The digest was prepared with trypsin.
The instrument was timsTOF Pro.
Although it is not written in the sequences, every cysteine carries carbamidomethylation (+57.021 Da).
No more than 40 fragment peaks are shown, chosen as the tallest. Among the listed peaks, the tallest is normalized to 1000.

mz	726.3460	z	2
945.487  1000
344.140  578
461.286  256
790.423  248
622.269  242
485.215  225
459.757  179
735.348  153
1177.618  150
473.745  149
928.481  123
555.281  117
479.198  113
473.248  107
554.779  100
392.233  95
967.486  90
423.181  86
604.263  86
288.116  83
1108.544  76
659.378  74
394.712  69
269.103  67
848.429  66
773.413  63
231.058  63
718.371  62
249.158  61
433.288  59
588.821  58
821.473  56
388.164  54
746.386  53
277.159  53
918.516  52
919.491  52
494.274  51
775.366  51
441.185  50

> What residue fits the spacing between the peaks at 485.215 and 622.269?
Gap of 137.054 observed, consistent with residue mass 137.059 for histidine (H).

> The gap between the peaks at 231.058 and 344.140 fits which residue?
The two peaks differ by 113.082; this matches leucine or isoleucine (L/I), residue mass 113.084.

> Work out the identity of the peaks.
388.164 -> y3 +TMH; 485.215 -> y4 +P; 622.269 -> y5 +H; 735.348 -> y6 +L; 848.429 -> y7 +L; 945.487 -> y8 +P; 473.248 -> y8++; 1108.544 -> y9 +Y; 554.779 -> y9++; 231.058 -> b2 +DD; 344.140 -> b3 +L; 604.263 -> b5 +YP; 967.486 -> b8 +LLH; 269.103 -> y2-H2O; 659.378 -> int PLLHPT; 555.281 -> y9++ M+1

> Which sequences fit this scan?
DDLYPLLHPTMH [0.95]

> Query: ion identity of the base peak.
It is y8 at m/z 945.487: the last 8 residues (PLLHPTMH), charge 1+.

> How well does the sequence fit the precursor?
The m/z should be 726.3530 in theory, so the error is -9.7 ppm.

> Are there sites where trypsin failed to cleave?
No missed sites.